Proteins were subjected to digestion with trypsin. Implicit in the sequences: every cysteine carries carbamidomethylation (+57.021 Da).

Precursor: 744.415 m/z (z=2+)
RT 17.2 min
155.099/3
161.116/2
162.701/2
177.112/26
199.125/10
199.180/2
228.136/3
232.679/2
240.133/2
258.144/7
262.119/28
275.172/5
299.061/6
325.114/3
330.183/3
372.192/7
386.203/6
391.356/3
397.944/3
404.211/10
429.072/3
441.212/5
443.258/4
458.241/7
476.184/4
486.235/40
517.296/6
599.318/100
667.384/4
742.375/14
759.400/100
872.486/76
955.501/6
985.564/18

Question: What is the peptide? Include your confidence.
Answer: QLFNLINQLEQK (near certain)

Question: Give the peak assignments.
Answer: y6 at 759.40, b5-17 at 599.32, y7 at 872.49, b4-17 at 486.24, int FN at 262.12, y8 at 985.56, y6-17 at 742.38, y3 at 404.21, y2-17 at 258.14, b3-17 at 372.19, y4 at 517.30, y3-18 at 386.20, y2 at 275.17, int NL at 228.14

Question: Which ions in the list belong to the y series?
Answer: y2, y3, y4, y6, y7 and y8.

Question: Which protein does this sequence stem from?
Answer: R4 protein (HGK51_04345, A0ABD7CCF8, Helicobacter pylori), residues 17 to 28; number of other genes with the same peptide: 5.

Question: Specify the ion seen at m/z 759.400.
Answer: Ion y6 is the peak at m/z 759.400: the last 6 residues (NQLEQK), charge 1+.